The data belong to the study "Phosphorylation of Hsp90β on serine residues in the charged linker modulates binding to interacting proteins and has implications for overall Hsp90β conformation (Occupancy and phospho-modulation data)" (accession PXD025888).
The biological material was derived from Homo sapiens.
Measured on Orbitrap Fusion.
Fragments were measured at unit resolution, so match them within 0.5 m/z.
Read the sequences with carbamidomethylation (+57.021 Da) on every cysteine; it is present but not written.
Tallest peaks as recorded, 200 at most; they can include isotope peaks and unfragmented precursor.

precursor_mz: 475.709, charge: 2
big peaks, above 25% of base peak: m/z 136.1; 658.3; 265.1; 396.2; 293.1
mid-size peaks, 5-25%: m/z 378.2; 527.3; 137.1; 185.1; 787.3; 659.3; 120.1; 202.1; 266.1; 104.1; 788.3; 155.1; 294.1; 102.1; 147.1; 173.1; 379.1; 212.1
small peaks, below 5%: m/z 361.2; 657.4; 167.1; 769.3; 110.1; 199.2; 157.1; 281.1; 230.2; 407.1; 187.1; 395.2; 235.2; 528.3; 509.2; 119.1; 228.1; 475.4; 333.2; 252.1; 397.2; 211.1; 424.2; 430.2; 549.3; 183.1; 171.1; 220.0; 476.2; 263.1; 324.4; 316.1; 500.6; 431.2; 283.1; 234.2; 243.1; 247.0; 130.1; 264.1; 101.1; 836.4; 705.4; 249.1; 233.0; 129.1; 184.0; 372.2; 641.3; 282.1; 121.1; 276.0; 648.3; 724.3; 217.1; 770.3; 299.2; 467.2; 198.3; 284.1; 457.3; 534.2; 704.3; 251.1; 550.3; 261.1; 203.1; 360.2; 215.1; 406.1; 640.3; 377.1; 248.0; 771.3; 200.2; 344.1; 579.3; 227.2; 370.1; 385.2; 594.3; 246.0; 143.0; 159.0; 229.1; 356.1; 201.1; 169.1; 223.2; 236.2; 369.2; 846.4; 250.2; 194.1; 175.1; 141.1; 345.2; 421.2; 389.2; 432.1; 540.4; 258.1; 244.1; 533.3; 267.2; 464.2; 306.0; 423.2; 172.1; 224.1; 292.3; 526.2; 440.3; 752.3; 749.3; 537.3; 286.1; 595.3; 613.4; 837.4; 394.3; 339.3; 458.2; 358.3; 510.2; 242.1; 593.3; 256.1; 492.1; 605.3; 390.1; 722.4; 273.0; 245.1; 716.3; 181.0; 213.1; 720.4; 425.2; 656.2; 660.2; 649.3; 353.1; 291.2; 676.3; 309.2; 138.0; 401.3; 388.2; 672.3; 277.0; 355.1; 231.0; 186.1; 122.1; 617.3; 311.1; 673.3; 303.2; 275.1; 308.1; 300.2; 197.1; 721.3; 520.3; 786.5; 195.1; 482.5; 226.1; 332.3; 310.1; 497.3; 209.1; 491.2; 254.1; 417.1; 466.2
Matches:
- YEMMPNR(+10.01), secure
Mods: a heavy SILAC label on R7 | Chemical formula: C33[13C]6H61N7[15N]4O12S2 | Calculated monoisotopic mass: 949.4025 Da | Share of listed intensity explained: 39% | Bonds covered: 6 of 6
Fragment assignments:
| m/z | ion |
|---|---|
| 185.1 | y1 |
| 299.2 | y2 |
| 396.2 | y3 |
| 527.3 | y4 |
| 658.3 | y5 |
| 787.3 | y6 |
| 293.1 | b2 |
| 424.2 | b3 |
| 167.1 | y1-18 |
| 281.1 | y2-18 |
| 378.2 | y3-18 |
| 641.3 | y5-17 |
| 769.3 | y6-18 |
| 265.1 | a2 |
| 104.1 | imm M |
| 379.1 | y3-18 M+1 |
| 397.2 | y3 M+1 |
| 528.3 | y4 M+1 |
| 659.3 | y5 M+1 |
| 788.3 | y6 M+1 |